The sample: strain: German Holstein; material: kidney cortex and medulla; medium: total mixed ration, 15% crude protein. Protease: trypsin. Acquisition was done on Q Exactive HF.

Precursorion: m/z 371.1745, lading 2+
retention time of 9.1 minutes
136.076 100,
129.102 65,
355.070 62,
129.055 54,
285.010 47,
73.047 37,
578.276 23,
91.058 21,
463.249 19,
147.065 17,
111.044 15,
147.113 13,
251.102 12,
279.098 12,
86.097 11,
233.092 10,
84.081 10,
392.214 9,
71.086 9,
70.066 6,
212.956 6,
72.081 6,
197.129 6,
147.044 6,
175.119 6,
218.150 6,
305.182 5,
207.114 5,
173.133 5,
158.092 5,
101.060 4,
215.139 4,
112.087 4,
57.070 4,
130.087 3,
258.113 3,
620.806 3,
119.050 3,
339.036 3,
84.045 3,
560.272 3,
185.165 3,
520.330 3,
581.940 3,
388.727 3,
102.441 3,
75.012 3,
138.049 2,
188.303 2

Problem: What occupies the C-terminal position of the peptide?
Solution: K = lysine.

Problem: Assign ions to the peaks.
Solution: 147.113 is y1 +K, 218.150 is y2 +A, 305.182 is y3 +S, 392.214 is y4 +S, 463.249 is y5 +A, 578.276 is y6 +D, 279.098 is b2 +YD, 129.102 is y1-H2O, 130.087 is y1-NH3, 560.272 is y6-H2O, 251.102 is a2, 84.081 is imm. K-NH3, 136.076 is imm. Y

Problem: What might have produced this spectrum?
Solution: YDASSAK
Probability: 99%
Alternative assignments: none close

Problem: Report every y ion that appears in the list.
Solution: y1, y2, y3, y4, y5 and y6.

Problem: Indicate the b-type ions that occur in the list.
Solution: b2.

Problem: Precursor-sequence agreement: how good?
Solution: From the calculated m/z, 371.1743, an error of +0.5 ppm follows.

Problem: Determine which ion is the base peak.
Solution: What appears at m/z 136.076 is imm. Y, namely the immonium ion of tyrosine.